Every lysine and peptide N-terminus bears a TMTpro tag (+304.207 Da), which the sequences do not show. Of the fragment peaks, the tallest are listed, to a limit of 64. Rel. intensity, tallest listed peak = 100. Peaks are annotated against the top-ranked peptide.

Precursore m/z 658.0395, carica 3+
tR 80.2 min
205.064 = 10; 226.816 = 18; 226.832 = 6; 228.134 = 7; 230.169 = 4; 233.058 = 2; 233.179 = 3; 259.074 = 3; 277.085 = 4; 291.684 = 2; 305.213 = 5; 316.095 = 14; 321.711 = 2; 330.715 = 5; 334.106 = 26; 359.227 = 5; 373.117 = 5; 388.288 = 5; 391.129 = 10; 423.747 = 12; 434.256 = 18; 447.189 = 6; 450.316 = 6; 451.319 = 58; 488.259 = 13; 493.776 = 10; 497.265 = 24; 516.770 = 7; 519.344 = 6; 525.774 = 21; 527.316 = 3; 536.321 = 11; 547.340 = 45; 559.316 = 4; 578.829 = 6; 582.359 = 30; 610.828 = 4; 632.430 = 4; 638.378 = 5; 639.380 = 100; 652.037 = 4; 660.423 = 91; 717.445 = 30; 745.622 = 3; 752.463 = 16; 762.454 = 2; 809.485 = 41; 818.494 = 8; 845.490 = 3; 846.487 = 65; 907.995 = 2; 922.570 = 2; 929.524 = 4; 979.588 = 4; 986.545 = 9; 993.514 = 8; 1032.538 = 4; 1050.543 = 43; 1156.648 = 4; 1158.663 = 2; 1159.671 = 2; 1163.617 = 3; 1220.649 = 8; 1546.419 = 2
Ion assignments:
639.380  y3
660.423  b3
846.487  b5
451.319  y1
547.340  b2
1050.543  b7
809.485  y5
582.359  y2
717.445  b4
334.106  int(GEM[+15.9949])
434.256  b1
752.463  y4
316.095  int(GEM[+15.9949]-18)
205.064  int(M[+15.9949]G)
391.129  int(GEM[+15.9949]G)
986.545  b7-64
993.514  b6
818.494  a5
1220.649  b9
228.134  int(GLG)
447.189  int(LGEM[+15.9949])
519.344  a2
305.213  whole tag
1156.648  b9-64
632.430  a3
277.085  int(EM[+15.9949])
652.037  p-18^3
1032.538  b7-18
979.588  y7
929.524  b6-64
1163.617  b8
259.074  int(EM[+15.9949]-18)
922.570  y6
291.684  y2^2
Rank 1: EILGEM[+15.9949]GLGLGMK
Estimated confidence: very high, 99%
Monoisotopic mass: 1971.1030 Da
Precursor mass error: -3.2 ppm
Intensity explained: 78%
Bond coverage: 12 of 12
Protein: DNA-directed RNA polymerase subunit alpha (rpoA, Q6MJ36)
Protein positions: 309-321
Taxon: Bdellovibrio bacteriovorus
Precursor neutral mass: 1971.097 Da

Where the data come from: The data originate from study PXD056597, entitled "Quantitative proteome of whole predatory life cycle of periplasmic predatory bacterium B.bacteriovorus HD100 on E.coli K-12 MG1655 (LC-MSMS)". Species of origin: Bdellovibrio bacteriovorus HD100. Conditions of this sample: strain: HD100 and K-12 MG1655; material: cell pellet; genotype: wild type; medium: Ca/HEPES buffer. The digestion used trypsin. Spectra were acquired on Orbitrap Fusion Lumos.